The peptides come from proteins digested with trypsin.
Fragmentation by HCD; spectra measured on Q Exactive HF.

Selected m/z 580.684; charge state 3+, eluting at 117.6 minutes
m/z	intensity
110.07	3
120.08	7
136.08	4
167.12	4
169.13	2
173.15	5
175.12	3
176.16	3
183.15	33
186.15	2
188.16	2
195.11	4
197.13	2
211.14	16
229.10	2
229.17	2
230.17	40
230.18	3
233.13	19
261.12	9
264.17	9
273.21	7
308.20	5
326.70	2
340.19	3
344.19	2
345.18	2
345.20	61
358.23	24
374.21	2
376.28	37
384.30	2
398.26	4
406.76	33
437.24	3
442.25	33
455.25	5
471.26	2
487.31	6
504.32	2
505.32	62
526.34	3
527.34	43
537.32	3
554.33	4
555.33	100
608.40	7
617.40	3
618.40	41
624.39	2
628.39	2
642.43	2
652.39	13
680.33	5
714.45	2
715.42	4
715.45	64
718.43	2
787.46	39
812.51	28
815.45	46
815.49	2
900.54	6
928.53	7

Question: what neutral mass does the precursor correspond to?
1739.030 Da, from (m/z − 1.00728) × 3.

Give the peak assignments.
- y1, 376.28
- y2, 505.32
- y3, 618.40
- y4, 715.45
- y4²⁺, 358.23
- y5, 812.51
- y5²⁺, 406.76
- b1, 345.20
- b2, 442.25
- b3, 555.33
- b4, 652.39
- b5, 815.45
- b6, 928.53
- y2-H2O, 487.31
- b3-H2O, 537.32
- a3, 527.34
- a4, 624.39
- a5, 787.46
- a6, 900.54
- internal-PP-CO, 167.12
- internal-PI-CO, 183.15
- internal-PP, 195.11
- internal-PI, 211.14
- internal-PY-CO, 233.13
- internal-PY, 261.12
- internal-PIP, 308.20
- internal-PLE, 340.19
- internal-IPY, 374.21
- internal-PPLE, 437.24
- internal-PIPY, 471.26
- imm. Y, 136.08
- cleaved tag, 230.17

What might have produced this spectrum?
(tmt)-DPIPYLPPLEK(tmt)
How sure: firm, 99%

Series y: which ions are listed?
y1, y2, y3, y4 and y5.

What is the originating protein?
U1 small nuclear ribonucleoprotein 70 kDa (SNRNP70, P08621), residues 17 to 27.

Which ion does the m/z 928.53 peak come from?
m/z 928.53 is identified as b6, representing the first 6 residues (DPIPYL), charge 1+.